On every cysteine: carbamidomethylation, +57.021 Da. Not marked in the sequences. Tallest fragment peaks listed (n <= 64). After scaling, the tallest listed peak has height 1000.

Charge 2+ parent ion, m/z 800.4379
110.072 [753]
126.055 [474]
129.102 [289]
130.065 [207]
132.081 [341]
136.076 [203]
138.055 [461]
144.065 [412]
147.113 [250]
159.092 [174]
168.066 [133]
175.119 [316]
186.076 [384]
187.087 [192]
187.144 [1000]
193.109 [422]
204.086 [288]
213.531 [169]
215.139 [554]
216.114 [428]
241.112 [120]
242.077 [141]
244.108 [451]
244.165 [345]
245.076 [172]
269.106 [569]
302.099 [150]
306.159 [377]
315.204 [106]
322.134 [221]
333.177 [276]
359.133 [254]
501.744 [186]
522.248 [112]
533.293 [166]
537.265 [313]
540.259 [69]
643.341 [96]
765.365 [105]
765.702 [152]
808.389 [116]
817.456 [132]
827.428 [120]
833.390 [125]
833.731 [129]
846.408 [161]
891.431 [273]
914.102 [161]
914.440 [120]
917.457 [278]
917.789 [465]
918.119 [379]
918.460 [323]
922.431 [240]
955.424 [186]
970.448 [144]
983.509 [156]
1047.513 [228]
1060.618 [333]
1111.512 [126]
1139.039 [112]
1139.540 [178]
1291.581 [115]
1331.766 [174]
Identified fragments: 147.11 y1 +K, 244.17 y2 +P, 315.20 y3 +A, 1060.62 y10, 1331.77 y13 +ASL, 269.11 b2 +HM, 540.26 b5 +ASL, 501.74 b9 2+, 537.27 b10 2+ +A, 643.34 b12 2+ +IV, 129.10 y1-H2O, 322.13 b3-H2O, 522.25 b5-H2O, 241.11 a2, 110.07 imm. H
Candidate: HMASLPEVHAIVAPK
Match confidence: confident
Mods: none
Calculated monoisotopic mass: 1598.8603 Da
Mass error: +0.6 ppm
Share of listed intensity explained: 24%
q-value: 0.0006
Protein match: Uncharacterized protein (DPMN_036568, A0A9D4M9N4)
Residues: 37-51
Neutral mass: 1598.861 Da
Residues whose order the peaks leave open: H1-M2, A3-L5, P6-H9, I11-V12

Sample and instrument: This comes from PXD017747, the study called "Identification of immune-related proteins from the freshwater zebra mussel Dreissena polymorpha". Organism: Dreissena polymorpha. Cleaved with trypsin. Which instrument? Q Exactive HF.